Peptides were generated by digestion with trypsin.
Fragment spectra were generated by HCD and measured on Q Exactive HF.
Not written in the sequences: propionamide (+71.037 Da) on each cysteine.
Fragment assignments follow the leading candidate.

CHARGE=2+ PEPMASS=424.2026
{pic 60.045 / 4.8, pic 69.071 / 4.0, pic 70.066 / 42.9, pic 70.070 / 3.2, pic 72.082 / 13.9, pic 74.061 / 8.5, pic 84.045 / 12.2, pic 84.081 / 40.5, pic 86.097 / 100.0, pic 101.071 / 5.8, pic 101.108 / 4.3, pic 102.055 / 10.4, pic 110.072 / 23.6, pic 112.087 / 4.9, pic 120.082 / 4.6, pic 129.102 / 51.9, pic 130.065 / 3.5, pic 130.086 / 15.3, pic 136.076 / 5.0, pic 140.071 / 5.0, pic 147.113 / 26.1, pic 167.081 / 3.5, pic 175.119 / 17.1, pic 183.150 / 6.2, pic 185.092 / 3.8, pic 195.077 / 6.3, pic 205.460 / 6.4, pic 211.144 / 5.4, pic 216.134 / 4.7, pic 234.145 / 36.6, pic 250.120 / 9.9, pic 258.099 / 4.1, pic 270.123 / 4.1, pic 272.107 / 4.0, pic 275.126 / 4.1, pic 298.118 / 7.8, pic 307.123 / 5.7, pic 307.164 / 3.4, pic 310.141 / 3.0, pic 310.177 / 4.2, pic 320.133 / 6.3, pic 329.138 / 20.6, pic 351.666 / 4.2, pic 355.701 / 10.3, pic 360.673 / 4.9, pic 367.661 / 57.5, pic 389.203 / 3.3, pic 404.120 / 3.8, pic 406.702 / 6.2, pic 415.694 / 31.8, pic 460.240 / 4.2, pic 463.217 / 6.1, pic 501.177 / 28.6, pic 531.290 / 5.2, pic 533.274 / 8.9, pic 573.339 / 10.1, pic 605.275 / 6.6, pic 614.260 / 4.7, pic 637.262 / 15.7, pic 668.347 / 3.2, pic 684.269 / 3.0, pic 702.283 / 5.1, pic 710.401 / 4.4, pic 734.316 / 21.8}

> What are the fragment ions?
{"147.11": "y1 +K", "234.15": "y2 +S", "463.22": "y4 +ND", "637.26": "y5 +C", "734.32": "y6 +P", "367.66": "y6++", "211.14": "b2 +IP", "614.26": "b5 +CND", "129.10": "y1-H2O", "130.09": "y1-NH3", "216.13": "y2-H2O", "684.27": "b6-NH3", "183.15": "a2", "415.69": "precursor-NH3++", "272.11": "internal PC", "501.18": "internal PCND", "60.05": "S immonium", "70.07": "P immonium", "84.08": "K-NH3 immonium", "86.10": "L/I immonium", "101.11": "K immonium"}

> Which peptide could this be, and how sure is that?
IPCNDSK 95%

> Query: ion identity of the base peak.
That peak, m/z 86.097, is L/I immonium: the immonium ion of leucine or isoleucine.

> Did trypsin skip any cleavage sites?
Zero missed sites.

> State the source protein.
Eukaryotic translation initiation factor 3 subunit I (EIF3I, Q13347), residues 142 to 148.

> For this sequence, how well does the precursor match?
The mass error is +0.1 ppm, as the calculated m/z is 424.2026.